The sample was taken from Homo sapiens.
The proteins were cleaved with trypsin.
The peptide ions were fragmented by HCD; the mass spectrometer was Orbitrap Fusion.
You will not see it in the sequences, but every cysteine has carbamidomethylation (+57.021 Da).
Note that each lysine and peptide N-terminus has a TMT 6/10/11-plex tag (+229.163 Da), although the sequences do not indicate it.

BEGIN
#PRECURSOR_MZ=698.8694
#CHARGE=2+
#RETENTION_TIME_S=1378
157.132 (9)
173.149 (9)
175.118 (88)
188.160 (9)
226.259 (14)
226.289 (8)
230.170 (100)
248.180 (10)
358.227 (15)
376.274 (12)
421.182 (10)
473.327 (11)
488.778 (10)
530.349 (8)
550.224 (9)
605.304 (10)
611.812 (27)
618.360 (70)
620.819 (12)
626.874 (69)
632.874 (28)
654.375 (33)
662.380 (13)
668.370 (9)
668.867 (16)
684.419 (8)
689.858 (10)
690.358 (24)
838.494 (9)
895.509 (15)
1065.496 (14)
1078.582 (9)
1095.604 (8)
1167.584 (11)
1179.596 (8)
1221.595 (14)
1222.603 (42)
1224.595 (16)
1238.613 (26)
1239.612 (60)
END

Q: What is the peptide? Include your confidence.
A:
#1 MKEEMDR (0.85)
#2 another sequence or form (0.15)

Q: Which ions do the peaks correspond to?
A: 175.118 = y1; 421.182 = y3; 550.224 = y4; 488.778 = b4++; 1222.603 = b6; 611.812 = b6++; 689.858 = precursor-H2O++; 690.358 = precursor-NH3++; 230.170 = cleaved tag

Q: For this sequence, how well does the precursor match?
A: The m/z should be 698.8701 in theory, so the error is -1.0 ppm.